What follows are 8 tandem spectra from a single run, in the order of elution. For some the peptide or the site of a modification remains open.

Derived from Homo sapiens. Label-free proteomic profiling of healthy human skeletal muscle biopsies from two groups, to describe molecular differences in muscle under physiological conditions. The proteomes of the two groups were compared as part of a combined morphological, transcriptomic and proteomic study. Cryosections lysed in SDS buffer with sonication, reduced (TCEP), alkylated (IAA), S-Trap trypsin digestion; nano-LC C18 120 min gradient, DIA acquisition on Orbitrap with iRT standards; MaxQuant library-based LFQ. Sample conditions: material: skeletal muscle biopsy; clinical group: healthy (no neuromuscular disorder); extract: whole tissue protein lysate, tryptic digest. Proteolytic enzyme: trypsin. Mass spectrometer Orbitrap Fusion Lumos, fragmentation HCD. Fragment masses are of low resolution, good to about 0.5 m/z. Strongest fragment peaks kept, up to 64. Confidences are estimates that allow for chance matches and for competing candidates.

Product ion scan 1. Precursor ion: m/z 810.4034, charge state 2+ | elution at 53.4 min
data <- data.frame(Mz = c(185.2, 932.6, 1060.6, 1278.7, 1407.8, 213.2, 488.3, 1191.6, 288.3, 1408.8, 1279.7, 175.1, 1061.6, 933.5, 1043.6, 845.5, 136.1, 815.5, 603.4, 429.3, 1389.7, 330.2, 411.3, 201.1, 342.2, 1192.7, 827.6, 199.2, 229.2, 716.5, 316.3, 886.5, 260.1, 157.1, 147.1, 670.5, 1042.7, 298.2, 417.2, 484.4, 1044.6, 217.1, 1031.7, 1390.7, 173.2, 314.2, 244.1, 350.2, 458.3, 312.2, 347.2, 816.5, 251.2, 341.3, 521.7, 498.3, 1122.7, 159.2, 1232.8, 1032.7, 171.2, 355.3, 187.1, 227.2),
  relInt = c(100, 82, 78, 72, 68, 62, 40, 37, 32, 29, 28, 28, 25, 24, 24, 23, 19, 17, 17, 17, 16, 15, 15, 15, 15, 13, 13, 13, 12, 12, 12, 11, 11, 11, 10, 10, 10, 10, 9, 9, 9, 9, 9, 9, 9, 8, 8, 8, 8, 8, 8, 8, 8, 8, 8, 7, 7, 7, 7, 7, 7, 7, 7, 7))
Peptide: IVESMQST[Formyl]LDAEIR
Conf.: strong
Other contenders: IVESMQS[Formyl]TLDAEIR (very weak)
These differ only in where the modification sits.
Cleavages seen: 12 of 13 | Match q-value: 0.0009 | Order not fixed by the main ion series: I1-V2
Identified fragments for the first candidate:
* 185.2 = a(2)
* 932.6 = y(8)
* 1060.6 = y(9)
* 1278.7 = y(11)
* 1407.8 = y(12)
* 213.2 = b(2)
* 488.3 = y(4)
* 1191.6 = y(10)
* 288.3 = y(2)
* 1408.8 = y(12) isotope
* 1279.7 = y(11) isotope
* 175.1 = y(1)
* 1061.6 = y(9) isotope
* 933.5 = y(8) isotope
* 1043.6 = y(9)-NH3
* 845.5 = y(7)
* 603.4 = y(5)
* 429.3 = b(4)
* 1389.7 = y(12)-H2O
* 411.3 = b(4)-H2O
* 342.2 = b(3)
* 1192.7 = y(10) isotope
* 827.6 = y(7)-H2O
* 716.5 = y(6)
* 886.5 = b(8)-H2O
* 157.1 = y(1)-H2O
* 670.5 = b(6)-H2O
* 1042.7 = y(9)-H2O
* 417.2 = y(3)
* 1044.6 = y(9)-NH3 isotope
* 1390.7 = y(12)-H2O isotope
* 314.2 = a(3)
* 521.7 = y(9)-H2O²⁺

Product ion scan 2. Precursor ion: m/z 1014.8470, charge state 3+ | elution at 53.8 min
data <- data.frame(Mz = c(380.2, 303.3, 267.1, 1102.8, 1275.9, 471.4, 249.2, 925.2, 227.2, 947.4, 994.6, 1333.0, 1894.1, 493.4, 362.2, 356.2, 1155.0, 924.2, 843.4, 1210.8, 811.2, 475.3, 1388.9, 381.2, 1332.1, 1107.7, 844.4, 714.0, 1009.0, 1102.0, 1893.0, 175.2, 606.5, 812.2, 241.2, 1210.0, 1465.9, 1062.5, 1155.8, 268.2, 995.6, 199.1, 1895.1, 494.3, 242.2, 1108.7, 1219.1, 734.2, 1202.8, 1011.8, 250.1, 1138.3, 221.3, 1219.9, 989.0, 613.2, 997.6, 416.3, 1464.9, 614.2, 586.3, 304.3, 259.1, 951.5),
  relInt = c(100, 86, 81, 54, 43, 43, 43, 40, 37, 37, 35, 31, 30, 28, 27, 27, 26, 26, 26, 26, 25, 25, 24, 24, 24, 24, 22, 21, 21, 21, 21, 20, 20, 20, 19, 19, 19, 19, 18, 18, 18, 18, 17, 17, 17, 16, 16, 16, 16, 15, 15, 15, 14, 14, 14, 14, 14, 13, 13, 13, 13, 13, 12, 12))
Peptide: EHIIIQWTKPESDGGN[Deamidated]EISNYLVDKR
Conf.: moderate
Other contenders: EHIIIQWTKPESDGGNEISN[Deamidated]YLVDKR (very weak)
These differ only in where the modification sits.
Identified fragments for the first candidate:
* 380.2 = b(3)
* 303.3 = y(2)
* 267.1 = b(2)
* 1275.9 = y(22)²⁺
* 249.2 = b(2)-H2O
* 947.4 = y(17)²⁺
* 994.6 = y(8)
* 1894.1 = y(17)
* 493.4 = b(4)
* 362.2 = b(3)-H2O
* 1155.0 = y(20)²⁺
* 475.3 = b(4)-H2O
* 1388.9 = y(24)²⁺
* 381.2 = b(3) isotope
* 1332.1 = y(23)²⁺
* 1107.7 = y(9)
* 1009.0 = p-H2O³⁺
* 175.2 = y(1)
* 606.5 = b(5)
* 1465.9 = y(13)
* 1062.5 = y(19)²⁺
* 995.6 = y(8) isotope
* 1895.1 = y(17) isotope
* 1108.7 = y(9) isotope
* 1219.1 = y(21)²⁺
* 1011.8 = y(18)²⁺

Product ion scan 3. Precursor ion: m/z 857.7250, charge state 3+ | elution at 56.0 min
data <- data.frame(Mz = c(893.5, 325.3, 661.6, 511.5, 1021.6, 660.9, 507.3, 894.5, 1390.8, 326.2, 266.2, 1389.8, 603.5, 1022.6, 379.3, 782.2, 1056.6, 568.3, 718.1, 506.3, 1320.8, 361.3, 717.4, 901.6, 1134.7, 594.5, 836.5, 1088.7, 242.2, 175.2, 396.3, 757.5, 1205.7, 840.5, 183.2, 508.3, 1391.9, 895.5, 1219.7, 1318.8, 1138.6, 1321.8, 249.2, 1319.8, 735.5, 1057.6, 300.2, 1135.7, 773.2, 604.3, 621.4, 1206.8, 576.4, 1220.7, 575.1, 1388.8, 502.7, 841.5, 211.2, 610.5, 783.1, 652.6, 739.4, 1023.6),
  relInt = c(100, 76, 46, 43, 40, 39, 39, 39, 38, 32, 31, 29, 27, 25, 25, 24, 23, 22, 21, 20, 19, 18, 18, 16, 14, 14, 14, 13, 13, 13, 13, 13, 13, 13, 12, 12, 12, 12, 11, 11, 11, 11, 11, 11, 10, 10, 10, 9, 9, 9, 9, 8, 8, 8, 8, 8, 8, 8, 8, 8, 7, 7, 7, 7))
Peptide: HQIQSYTC[Trioxidation]EIDALKGTNDSLMR
Conf.: strong
Cleavages seen: 16 of 21 | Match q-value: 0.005 | Order not fixed by the main ion series: H1-Q2, S5-Y6, T7-C8, S19-M21
Identified fragments:
* 893.5 = y(8)
* 511.5 = y(9)²⁺
* 1021.6 = y(9)
* 660.9 = y(12)²⁺
* 507.3 = b(4)
* 894.5 = y(8) isotope
* 266.2 = b(2)
* 603.5 = y(11)²⁺
* 1022.6 = y(9) isotope
* 379.3 = b(3)
* 782.2 = y(14)²⁺
* 506.3 = y(4)
* 1320.8 = y(12)
* 361.3 = b(3)-H2O
* 717.4 = y(13)²⁺ or y(6)-H2O
* 1134.7 = y(10)
* 594.5 = b(5) or y(11)-H2O²⁺
* 836.5 = y(7)
* 175.2 = y(1)
* 757.5 = b(6)
* 1205.7 = y(11)
* 508.3 = b(4) isotope
* 1138.6 = b(9)
* 1321.8 = y(12) isotope
* 249.2 = b(2)-NH3
* 735.5 = y(6)
* 1135.7 = y(10) isotope
* 621.4 = y(5)
* 1206.8 = y(11) isotope
* 576.4 = b(5)-H2O
* 739.4 = b(6)-H2O

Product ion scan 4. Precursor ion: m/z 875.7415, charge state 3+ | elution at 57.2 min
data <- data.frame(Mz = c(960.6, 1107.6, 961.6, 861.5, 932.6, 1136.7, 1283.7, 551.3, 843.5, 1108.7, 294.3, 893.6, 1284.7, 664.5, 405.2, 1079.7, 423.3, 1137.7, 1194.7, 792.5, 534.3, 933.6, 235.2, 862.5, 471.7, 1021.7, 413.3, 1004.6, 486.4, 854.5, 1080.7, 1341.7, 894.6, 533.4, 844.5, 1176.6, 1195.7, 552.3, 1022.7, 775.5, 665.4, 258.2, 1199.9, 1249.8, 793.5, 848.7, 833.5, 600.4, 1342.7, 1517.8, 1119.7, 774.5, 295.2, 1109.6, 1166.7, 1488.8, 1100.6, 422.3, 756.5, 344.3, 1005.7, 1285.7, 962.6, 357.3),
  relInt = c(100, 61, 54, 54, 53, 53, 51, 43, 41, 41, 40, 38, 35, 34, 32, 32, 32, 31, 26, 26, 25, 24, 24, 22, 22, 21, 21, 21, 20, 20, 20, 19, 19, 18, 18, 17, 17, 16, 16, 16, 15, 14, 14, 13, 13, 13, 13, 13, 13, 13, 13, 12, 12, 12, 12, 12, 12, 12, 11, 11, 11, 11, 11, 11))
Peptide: RTVEGGSSSVFSM[Oxidation]FDQTQIQEFK selected as M+1
Conf.: very weak
Other contenders: RTVEGGSSSVFSM[Oxidation]FDQ[Deamidated]TQIQEFK (very weak); RTVEGGSSSVFSM[Oxidation]FDQTQ[Deamidated]IQEFK (very weak)
Identified fragments for the first candidate:
* 960.6 = b(10)
* 1107.6 = b(11)
* 961.6 = b(10) isotope
* 861.5 = b(9)
* 932.6 = a(10)
* 1136.7 = y(9)
* 1283.7 = y(10)
* 551.3 = y(4)
* 843.5 = b(9)-H2O
* 1108.7 = b(11) isotope
* 294.3 = y(2)
* 893.6 = y(7)
* 1284.7 = y(10) isotope
* 664.5 = y(5)
* 423.3 = y(3)
* 1137.7 = y(9) isotope
* 1194.7 = b(12)
* 792.5 = y(6)
* 534.3 = y(4)-NH3
* 862.5 = b(9) isotope
* 1021.7 = y(8)
* 486.4 = b(4)
* 1341.7 = b(13)
* 894.6 = y(7) isotope
* 533.4 = y(4)-H2O
* 844.5 = b(9)-H2O isotope
* 1176.6 = b(12)-H2O
* 1195.7 = b(12) isotope
* 552.3 = y(4) isotope
* 1022.7 = y(8) isotope
* 775.5 = y(6)-NH3
* 665.4 = y(5) isotope
* 258.2 = b(2)
* 793.5 = y(6) isotope
* 600.4 = b(6)
* 1342.7 = b(13) isotope
* 1517.8 = y(12)
* 1119.7 = y(9)-NH3
* 774.5 = b(8)
* 1488.8 = b(14)
* 756.5 = b(8)-H2O
* 344.3 = b(7)²⁺
* 357.3 = b(3)

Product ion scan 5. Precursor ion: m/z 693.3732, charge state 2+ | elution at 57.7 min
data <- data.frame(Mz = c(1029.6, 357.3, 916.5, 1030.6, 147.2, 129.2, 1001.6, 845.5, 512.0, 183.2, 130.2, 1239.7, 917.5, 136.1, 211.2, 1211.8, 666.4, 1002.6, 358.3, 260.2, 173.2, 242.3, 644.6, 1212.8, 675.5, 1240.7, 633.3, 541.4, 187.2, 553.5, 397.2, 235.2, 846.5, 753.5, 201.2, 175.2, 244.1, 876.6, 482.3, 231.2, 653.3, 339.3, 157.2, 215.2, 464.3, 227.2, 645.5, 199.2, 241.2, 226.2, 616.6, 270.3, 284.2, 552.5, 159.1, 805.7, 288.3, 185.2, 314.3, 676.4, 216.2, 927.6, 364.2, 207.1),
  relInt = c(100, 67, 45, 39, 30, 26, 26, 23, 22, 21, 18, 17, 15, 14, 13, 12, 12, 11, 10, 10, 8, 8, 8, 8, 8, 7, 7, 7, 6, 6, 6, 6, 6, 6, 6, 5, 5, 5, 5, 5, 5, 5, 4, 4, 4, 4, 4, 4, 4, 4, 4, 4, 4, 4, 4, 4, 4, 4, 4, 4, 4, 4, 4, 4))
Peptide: [Formyl]-GYDLRPDAIPIK
Conf.: moderate
Identified fragments:
* 1029.6 = b(9)
* 357.3 = y(3)
* 916.5 = b(8)
* 1030.6 = b(9) isotope
* 147.2 = y(1)
* 129.2 = y(1)-H2O
* 1001.6 = a(9)
* 845.5 = b(7)
* 512.0 = y(9)²⁺
* 1239.7 = b(11)
* 917.5 = b(8) isotope
* 136.1 = immonium Y
* 1211.8 = a(11)
* 358.3 = y(3) isotope
* 260.2 = y(2)
* 242.3 = y(2)-H2O
* 1240.7 = b(11) isotope
* 633.3 = b(5)
* 541.4 = y(5)
* 846.5 = b(7) isotope
* 753.5 = y(7)
* 231.2 = b(2)-H2O
* 339.3 = y(3)-H2O
* 364.2 = b(3)

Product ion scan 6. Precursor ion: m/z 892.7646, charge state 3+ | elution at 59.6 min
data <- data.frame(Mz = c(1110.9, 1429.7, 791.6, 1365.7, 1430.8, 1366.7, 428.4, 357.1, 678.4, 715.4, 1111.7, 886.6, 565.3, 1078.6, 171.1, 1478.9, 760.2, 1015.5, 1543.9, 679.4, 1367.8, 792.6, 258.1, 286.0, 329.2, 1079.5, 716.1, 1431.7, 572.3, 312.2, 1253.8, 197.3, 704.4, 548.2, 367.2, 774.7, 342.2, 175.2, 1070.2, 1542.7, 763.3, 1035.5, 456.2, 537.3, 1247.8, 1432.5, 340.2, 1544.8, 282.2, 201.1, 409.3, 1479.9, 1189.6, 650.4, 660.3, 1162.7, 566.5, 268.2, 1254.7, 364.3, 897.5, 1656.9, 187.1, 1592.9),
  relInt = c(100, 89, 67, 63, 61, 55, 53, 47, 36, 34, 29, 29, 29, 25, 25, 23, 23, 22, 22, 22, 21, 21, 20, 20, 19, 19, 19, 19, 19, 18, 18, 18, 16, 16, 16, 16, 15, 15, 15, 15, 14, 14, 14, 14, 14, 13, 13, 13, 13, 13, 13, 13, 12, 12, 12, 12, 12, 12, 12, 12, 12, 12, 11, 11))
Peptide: VAEGVPTTQ[Deamidated]HLLPGLM[Oxidation]EGQEYSFR
Conf.: very weak
Other contenders: VAEGVPTTQ[Deamidated]HLLP[Oxidation]GLMEGQEYSFR (very weak)
These differ only in where the modification sits.
Identified fragments for the first candidate:
* 1110.9 = y(19)²⁺
* 1429.7 = y(12)
* 1430.8 = y(12) isotope
* 428.4 = a(5)
* 357.1 = b(4)
* 715.4 = y(12)²⁺
* 886.6 = y(7)
* 171.1 = b(2)
* 1015.5 = y(8)
* 329.2 = a(4)
* 572.3 = y(4)
* 1253.8 = y(22)²⁺
* 175.2 = y(1)
* 1542.7 = y(13)
* 456.2 = b(5)
* 1247.8 = b(12)
* 282.2 = b(3)-H2O
* 409.3 = y(3)
* 1162.7 = y(9)

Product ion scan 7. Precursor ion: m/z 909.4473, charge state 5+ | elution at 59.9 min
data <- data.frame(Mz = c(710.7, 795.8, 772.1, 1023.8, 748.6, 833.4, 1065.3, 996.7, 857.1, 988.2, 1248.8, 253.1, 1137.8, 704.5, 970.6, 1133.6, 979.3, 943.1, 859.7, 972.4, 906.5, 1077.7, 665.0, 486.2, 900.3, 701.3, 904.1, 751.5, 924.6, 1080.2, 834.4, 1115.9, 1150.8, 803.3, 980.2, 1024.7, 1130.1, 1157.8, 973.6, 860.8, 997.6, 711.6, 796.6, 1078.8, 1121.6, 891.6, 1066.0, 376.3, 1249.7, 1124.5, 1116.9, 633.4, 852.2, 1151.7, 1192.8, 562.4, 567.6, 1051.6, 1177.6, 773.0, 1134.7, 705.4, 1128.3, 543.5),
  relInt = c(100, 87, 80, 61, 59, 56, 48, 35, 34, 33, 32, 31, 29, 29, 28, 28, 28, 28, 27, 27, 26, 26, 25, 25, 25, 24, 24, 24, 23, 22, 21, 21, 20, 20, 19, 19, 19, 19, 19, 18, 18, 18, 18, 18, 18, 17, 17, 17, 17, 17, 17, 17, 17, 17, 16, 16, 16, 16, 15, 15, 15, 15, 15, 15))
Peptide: RHEAFESDLAAHQDRVEHIAALAQELNELDYHEAASVNSR selected as M+1
Conf.: weak
Other contenders: RHEAFESDLAAHQDRVEHIAALAQELN[Deamidated]ELDYHEAASVNSR (very weak); RHEAFESDLAAHQDR[Deamidated]VEHIAALAQELNELDYHEAASVNSR (very weak)
Identified fragments for the first candidate:
* 795.8 = b(21)³⁺
* 772.1 = b(20)³⁺
* 1023.8 = y(18)²⁺
* 833.4 = y(8)
* 1065.3 = b(18)²⁺
* 996.7 = b(17)²⁺
* 857.1 = b(23)³⁺
* 988.2 = y(17)²⁺
* 1248.8 = y(11)
* 704.5 = y(7)
* 970.6 = y(9)
* 1133.6 = y(10)
* 859.7 = y(15)²⁺
* 972.4 = b(8)
* 1080.2 = y(19)²⁺
* 834.4 = y(8) isotope
* 1115.9 = y(20)²⁺
* 973.6 = b(8) isotope
* 1121.6 = b(19)²⁺
* 376.3 = y(3)
* 1249.7 = y(11) isotope
* 633.4 = y(6)
* 1192.8 = b(21)²⁺
* 562.4 = y(5)
* 567.6 = y(10)²⁺
* 1134.7 = y(10) isotope
* 705.4 = y(7) isotope
* 543.5 = b(9)²⁺

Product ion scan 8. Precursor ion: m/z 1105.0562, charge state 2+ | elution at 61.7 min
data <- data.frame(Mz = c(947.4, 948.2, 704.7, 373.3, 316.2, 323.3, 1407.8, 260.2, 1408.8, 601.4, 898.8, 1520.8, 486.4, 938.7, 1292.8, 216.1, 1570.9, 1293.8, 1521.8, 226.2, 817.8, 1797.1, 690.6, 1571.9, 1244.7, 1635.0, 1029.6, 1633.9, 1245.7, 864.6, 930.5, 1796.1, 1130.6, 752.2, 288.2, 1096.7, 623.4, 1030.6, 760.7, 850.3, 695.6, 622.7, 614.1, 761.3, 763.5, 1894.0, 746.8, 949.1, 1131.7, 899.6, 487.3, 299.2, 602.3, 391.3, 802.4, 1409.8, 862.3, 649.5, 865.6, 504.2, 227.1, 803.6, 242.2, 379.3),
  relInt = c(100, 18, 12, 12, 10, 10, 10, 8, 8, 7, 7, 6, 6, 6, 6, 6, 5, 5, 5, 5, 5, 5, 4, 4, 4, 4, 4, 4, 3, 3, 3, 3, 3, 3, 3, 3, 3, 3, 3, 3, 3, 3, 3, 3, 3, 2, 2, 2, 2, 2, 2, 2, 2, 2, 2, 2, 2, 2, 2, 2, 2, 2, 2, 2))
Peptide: WEPPKYDGGSQ[Deamidated]VTNYILLK
Conf.: weak
Other contenders: WEPPKYDGGSQVTN[Deamidated]YILLK (very weak)
These differ only in where the modification sits.
Identified fragments for the first candidate:
* 947.4 = y(17)²⁺
* 704.7 = y(13)²⁺
* 373.3 = y(3)
* 316.2 = b(2)
* 260.2 = y(2)
* 486.4 = y(4)
* 1797.1 = y(16)
* 864.6 = y(7)
* 288.2 = a(2)
* 1030.6 = b(9)
* 763.5 = y(6)
* 1894.0 = y(17)
* 487.3 = y(4) isotope
* 299.2 = b(2)-NH3
* 649.5 = y(5)
* 865.6 = y(7) isotope
* 242.2 = y(2)-H2O